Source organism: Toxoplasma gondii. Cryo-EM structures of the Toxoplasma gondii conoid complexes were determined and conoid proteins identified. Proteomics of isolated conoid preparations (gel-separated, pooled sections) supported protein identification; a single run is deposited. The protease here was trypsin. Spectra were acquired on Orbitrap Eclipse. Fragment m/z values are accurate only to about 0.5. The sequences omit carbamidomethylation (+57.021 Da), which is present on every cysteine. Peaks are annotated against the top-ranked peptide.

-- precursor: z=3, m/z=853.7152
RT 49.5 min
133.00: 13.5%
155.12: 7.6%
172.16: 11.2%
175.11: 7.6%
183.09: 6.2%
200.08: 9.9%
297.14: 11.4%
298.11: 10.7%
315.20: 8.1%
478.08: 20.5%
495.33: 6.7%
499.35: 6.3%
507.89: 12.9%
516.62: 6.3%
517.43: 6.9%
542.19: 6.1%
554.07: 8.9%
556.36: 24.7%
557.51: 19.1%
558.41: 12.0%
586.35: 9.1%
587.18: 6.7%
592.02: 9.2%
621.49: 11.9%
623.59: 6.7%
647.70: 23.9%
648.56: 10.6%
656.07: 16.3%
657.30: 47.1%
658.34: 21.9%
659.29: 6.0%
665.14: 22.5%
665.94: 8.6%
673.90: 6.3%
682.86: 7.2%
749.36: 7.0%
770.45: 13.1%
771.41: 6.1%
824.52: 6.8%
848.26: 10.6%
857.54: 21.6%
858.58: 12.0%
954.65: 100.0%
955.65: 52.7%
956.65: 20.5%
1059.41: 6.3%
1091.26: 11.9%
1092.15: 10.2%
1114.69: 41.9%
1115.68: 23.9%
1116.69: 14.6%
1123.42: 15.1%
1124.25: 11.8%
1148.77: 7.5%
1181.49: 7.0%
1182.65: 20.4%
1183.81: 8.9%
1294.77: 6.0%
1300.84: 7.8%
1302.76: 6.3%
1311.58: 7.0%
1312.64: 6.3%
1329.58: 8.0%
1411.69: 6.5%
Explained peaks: 175.11 = y1 +R; 499.35 = y4 +PLN; 556.36 = y5 +G; 657.30 = y6 +T; 770.45 = y7 +L; 857.54 = y8 +S; 954.65 = y9 +P; 478.08 = y9++; 1114.69 = y10 +C; 1300.84 = y12 +SV; 1123.42 = y20++; 749.36 = y20+++; 200.08 = b2 +QA; 315.20 = b3 +D; 673.90 = b12++; 183.09 = b2-NH3; 297.14 = b3-H2O; 621.49 = b11-H2O++; 172.16 = a2; 658.34 = y6 isotope; 771.41 = y7 isotope; 858.58 = y8 isotope; 955.65 = y9 isotope; 1115.68 = y10 isotope
Possible sequences:
- QADPM[+15.9949]M[+15.9949]TEHDASVCPSLTGPLNR (confidence 0.99)
Modified residues: oxidation on M5 and oxidation on M6 | Mass error: +1.5 ppm | Intensity explained: 54% | Bonds covered: 12 of 22 | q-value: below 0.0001 | Source protein: Uncharacterized protein (TGME49_258090, S8GBZ2) | Location: 737-759 | Measured neutral mass: 2558.124 Da | Stretches of unproven order: Q1-A2, P4-A11, P20-N22